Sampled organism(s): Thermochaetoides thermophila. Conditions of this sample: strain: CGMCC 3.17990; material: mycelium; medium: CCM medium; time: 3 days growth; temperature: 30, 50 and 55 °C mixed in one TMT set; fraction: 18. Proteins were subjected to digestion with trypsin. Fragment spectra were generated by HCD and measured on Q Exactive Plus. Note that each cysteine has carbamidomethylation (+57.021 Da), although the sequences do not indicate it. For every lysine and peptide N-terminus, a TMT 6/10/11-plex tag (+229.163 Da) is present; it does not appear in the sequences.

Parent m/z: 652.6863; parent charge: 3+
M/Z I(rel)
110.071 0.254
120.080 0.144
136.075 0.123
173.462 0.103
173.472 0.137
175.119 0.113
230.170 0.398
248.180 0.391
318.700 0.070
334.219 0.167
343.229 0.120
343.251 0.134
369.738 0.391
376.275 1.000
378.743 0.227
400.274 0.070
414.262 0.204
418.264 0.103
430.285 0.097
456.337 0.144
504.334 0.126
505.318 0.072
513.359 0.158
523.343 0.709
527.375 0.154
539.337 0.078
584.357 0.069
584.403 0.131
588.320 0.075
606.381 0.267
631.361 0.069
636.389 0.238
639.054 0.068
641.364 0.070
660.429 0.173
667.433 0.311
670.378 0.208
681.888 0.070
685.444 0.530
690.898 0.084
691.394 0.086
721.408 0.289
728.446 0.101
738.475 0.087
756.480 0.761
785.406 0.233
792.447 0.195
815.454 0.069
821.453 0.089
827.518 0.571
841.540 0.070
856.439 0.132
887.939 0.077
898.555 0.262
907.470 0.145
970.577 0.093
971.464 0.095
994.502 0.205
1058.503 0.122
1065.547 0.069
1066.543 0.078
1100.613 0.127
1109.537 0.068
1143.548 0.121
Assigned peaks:
120.08	imm(F)
230.17	tag ion
343.25	b1
376.28	y1
456.34	b2
523.34	y2
527.38	b3
606.38	y3-64
667.43	b5-18
670.38	y3
685.44	b5
721.41	y4-64
738.48	b6-18
756.48	b6
785.41	y4
792.45	y5-64
827.52	b7
856.44	y5
898.56	b8
907.47	y6-64
971.46	y6
994.50	y7-64
1058.50	y7
1065.55	y8-64
1066.54	y8-64 isotope
1100.61	b10
Rank 1: LIAGTAAASDADM[+15.9949]FK (prob. 99%)
Modifications: oxidation on M13
Molecular formula: C80[13C]8H144N18[15N]2O27S
Explained intensity: 60%
Bond coverage: 13 of 14
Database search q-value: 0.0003
Protein match: aromatic-amino-acid transaminase (CTHT_0057710, G0SCM0)
Position in protein: 105-119
Protein's organism: Chaetomium thermophilum
Residues the ladder does not order: G4-T5